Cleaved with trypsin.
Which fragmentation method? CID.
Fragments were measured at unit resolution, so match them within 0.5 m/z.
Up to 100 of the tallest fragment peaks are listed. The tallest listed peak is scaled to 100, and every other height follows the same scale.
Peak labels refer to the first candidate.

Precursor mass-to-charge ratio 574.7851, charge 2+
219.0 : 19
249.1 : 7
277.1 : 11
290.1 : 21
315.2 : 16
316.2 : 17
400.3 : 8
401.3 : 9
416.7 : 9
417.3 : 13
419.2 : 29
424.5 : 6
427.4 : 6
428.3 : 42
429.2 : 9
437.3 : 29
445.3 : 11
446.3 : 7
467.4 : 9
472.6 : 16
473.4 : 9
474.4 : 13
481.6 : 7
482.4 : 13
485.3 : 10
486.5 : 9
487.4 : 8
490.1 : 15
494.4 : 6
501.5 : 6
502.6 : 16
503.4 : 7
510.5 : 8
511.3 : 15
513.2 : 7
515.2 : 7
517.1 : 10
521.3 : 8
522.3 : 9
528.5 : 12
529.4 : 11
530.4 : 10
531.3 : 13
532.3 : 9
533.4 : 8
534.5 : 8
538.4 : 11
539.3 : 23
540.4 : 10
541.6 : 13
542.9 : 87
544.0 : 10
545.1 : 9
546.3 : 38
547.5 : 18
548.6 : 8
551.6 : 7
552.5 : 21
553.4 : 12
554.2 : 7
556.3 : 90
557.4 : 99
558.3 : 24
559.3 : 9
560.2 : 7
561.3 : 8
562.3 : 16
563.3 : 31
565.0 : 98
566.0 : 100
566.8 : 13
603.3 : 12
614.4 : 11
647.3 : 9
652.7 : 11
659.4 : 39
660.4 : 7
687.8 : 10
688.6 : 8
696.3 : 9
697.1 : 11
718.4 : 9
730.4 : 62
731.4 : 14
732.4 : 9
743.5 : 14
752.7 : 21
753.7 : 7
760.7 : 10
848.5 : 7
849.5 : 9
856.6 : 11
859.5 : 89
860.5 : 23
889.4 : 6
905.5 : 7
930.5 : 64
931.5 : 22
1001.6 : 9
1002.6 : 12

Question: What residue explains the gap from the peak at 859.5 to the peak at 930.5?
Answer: Difference 71.0, in line with alanine (A) (residue mass 71.0).

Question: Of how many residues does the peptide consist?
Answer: It contains 11 residues.

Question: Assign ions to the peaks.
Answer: 219.0: b2 | 290.1: b3 | 400.3: y4-NH3 | 417.3: y4 | 419.2: b4 | 501.5: y10 2+ | 546.3: y5 | 547.5: y5 M+1 | 566.0: precursor-H2O 2+ | 603.3: b6 | 659.4: y6 | 660.4: y6 M+1 | 730.4: y7 | 731.4: y7 M+1 | 859.5: y8 | 930.5: y9 | 1001.6: y10 | 1002.6: b10

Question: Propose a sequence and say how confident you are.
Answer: M(+15.99)AAEALEQAAK
Confidence: 0.99

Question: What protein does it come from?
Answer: PTS system, fructose-specific IIC component (SAMN02745229_00588, A0A1M5TQ28, Butyrivibrio fibrisolvens), residues 186 to 196.

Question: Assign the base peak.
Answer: m/z 566.0 corresponds to precursor-H2O 2+, i.e. the whole peptide after loss of water.

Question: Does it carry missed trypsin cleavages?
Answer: It has none.

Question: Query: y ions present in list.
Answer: y4, y5, y6, y7, y8, y9 and y10.